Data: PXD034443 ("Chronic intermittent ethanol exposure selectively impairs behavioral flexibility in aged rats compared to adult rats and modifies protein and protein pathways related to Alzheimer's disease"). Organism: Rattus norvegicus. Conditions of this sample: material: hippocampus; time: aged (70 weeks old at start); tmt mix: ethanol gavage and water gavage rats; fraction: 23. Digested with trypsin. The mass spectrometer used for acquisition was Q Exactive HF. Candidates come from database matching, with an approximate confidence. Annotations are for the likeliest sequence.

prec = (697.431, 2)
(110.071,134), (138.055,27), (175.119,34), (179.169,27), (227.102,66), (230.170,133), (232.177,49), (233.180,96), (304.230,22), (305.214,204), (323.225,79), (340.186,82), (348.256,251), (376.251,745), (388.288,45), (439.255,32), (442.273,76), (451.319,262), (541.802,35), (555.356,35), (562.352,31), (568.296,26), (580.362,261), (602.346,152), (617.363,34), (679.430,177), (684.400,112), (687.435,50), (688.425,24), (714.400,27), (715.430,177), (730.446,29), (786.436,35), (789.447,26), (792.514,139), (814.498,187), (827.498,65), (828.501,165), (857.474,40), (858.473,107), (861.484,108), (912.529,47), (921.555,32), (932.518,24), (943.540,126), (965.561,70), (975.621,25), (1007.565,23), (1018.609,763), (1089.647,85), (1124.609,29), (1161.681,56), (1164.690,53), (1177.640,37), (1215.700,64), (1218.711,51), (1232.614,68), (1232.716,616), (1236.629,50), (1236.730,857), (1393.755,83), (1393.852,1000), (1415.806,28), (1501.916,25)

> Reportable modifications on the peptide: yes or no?
Yes, the peptide has a TMTpro tag on the N-terminus and a TMTpro tag on K7.

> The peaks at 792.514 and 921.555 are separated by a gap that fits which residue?
They sit 129.041 apart, and that matches glutamate (E) (residue mass 129.043).

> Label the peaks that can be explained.
451.319 (y1+ +K[TMTpro]), 580.362 (y2+ +E), 679.430 (y3+ +V), 792.514 (y4+ +L), 921.555 (y5+ +E), 1018.609 (y6+ +P), 376.251 (b1+ +[TMTpro]-A), 602.346 (b3+ +PE), 715.430 (b4+ +L), 814.498 (b5+ +V), 943.540 (b6+ +E), 562.352 (y2-H2O+), 348.256 (a1+), 687.435 (a4+), 688.425 (precursor-H2O++), 1393.852 (precursor+), 340.186 (internal PEL), 439.255 (internal PELV), 568.296 (internal PELVE), 305.214 (cleaved tag)

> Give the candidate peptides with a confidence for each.
[TMTpro]-APELVEK[TMTpro]
Match confidence: almost certain

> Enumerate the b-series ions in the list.
b1, b3, b4, b5 and b6.

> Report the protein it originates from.
GPRIN family member 3 (Gprin3, A0ABK0LZG4), residues 535 to 541.

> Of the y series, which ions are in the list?
y1, y2, y3, y4, y5 and y6.

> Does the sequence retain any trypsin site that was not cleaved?
No.